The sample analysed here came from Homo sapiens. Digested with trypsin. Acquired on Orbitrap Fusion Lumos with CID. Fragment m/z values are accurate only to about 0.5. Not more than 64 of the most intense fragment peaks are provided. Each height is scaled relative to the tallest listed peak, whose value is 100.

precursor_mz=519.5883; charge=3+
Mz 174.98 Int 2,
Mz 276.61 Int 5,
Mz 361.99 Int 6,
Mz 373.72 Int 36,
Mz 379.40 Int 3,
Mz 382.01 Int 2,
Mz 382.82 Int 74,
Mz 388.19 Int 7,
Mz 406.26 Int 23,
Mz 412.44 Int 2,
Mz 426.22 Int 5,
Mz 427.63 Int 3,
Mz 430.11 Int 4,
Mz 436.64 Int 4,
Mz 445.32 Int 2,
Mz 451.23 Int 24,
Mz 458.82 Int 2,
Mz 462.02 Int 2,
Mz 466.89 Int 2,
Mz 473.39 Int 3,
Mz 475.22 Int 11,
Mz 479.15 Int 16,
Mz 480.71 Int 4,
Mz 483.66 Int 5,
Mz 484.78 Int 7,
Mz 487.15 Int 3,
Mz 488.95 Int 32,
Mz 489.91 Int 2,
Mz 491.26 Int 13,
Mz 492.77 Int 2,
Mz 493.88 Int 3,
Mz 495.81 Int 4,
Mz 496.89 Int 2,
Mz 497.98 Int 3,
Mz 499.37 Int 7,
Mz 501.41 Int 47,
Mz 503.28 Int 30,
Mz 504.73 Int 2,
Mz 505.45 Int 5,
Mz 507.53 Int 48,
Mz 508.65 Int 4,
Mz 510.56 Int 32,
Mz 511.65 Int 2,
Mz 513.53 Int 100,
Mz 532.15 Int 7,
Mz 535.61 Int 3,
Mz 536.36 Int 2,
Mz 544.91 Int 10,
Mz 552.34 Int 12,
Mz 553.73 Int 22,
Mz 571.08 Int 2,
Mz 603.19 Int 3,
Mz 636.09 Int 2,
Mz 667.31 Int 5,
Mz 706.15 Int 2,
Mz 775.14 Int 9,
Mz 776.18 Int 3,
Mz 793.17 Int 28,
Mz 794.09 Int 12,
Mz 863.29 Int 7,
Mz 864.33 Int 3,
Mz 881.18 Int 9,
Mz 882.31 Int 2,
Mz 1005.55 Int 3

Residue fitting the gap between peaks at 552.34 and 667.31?
gap=114.97; residue=aspartate (D); residue mass=115.03

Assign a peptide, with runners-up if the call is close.
YSHSGSSSPDTK(+304.21)
Estimated confidence: firm, 99%

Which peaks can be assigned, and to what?
  451.23 y(1)
  552.34 y(2)
  667.31 y(3)
  382.82 y(4) 2+
  475.22 b(4)
  532.15 b(5)
  706.15 b(7)
  793.17 b(8)
  503.28 b(10) 2+
  553.73 b(11) 2+
  775.14 b(8)-H2O
  544.91 b(11)-H2O 2+
  776.18 b(8)-H2O isotope
  794.09 b(8) isotope

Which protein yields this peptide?
Serine/arginine repetitive matrix protein 2 (SRRM2, Q9UQ35), residues 967 to 978.

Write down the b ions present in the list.
b4, b5, b7, b8, b10 and b11.

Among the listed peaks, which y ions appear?
y1, y2, y3 and y4.

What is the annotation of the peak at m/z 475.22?
mz=475.22; ion=b(4); description=the first 4 residues (YSHS), charge 1+